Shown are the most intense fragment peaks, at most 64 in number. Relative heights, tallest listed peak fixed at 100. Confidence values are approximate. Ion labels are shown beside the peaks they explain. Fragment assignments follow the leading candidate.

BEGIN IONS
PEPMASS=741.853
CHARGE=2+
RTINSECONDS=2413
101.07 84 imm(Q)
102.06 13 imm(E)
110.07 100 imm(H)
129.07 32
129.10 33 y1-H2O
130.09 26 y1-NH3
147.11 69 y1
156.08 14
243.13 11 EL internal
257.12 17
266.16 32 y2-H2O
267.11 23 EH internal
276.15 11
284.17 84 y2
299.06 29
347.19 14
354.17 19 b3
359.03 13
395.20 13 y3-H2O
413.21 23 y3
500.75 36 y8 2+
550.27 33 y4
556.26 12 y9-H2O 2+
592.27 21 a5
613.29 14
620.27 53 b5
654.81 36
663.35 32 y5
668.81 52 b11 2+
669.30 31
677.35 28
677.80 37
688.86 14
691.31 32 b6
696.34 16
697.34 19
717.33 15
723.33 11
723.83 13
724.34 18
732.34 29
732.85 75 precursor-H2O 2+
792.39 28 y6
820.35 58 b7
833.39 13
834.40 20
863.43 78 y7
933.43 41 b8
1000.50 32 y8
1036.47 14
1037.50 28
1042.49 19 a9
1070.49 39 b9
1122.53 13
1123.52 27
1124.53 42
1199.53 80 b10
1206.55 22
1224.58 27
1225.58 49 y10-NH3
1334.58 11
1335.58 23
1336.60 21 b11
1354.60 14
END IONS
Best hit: (pyro)-QELEHAELHEHK
Confidence: very strong, 99%
Calculated monoisotopic mass: 1481.6899 Da | Explained intensity: 67% | Precursor neutral mass: 1481.691 Da | Residues whose order the peaks leave open: Q1-L3

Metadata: Proteolysis: trypsin. Spectra from Orbitrap Exploris 480, fragmentation method HCD.